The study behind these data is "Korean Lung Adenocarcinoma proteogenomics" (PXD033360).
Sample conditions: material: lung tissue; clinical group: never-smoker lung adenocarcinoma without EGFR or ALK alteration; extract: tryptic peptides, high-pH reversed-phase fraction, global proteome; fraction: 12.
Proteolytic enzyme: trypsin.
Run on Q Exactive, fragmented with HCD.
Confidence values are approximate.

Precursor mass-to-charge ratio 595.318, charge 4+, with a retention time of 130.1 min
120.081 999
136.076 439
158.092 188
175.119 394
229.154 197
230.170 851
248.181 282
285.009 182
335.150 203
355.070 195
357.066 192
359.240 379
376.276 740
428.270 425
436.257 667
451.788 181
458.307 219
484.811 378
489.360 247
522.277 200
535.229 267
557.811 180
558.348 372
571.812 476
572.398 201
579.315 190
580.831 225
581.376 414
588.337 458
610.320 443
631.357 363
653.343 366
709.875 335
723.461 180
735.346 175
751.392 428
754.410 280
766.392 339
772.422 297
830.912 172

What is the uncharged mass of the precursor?
Applying (m/z − 1.00728) × 4 yields 2377.243 Da.

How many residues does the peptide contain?
It has 17 residues.

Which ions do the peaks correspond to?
{"230.170": "intact tag", "571.812": "b7++", "136.076": "Imm-Y", "175.119": "y1", "359.240": "y3", "653.343": "b8++", "766.392": "b10++", "458.307": "y4", "522.277": "b6++", "579.315": "parent-CH4SO++++", "158.092": "y1-NH3", "830.912": "b11++"}

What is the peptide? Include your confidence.
1) (tmt)-IWEDRNVYPEEM(ox)IVALR 0.90

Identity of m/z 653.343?
Peak m/z 653.343 -> b8++: the first 8 residues (IWEDRNVY), charge 2+.

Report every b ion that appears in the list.
b6, b7, b8, b10 and b11.

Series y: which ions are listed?
y1, y3 and y4.